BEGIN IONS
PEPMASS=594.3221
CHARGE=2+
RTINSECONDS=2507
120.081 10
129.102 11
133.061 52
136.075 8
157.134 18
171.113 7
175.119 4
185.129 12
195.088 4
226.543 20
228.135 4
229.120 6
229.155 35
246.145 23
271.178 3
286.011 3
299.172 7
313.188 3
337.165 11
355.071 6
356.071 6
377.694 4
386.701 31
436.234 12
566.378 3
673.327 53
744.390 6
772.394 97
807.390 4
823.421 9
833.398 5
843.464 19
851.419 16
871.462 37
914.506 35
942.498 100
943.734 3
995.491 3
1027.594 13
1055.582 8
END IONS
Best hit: RNSSVEVVAIN
ID confidence: 99%
Molecular formula: C49H86N16O18 | Monoisotopic mass: 1186.6306 Da | Intensity explained: 77% | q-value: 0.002 | Taxon: Fervidobacterium changbaicum | Observed mass: 1186.630 Da | Peptide ends: one end was not made by the enzyme | Residues the ladder does not order: R1-E6
Fragment matches:
- 133.06: y1
- 246.15: y2
- 673.33: b6
- 337.17: b6(2+)
- 772.39: b7
- 386.70: b7(2+)
- 871.46: b8
- 436.23: b8(2+)
- 942.50: b9
- 1055.58: b10
- 228.14: y2-H2O
- 229.12: y2-NH3
- 299.17: y3-H2O
- 377.69: b7-H2O(2+)
- 843.46: a8
- 914.51: a9
- 1027.59: a10
- 157.13: int(AI-CO)
- 171.11: int(VA)
- 185.13: int(AI)

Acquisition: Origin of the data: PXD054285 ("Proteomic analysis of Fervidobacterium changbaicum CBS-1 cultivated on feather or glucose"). The sample material stems from Fervidobacterium changbaicum. Experimental condition: strain: CBS-1; genome: CP026721. Protein digestion was performed with trypsin. Source instrument: Orbitrap Exploris 480.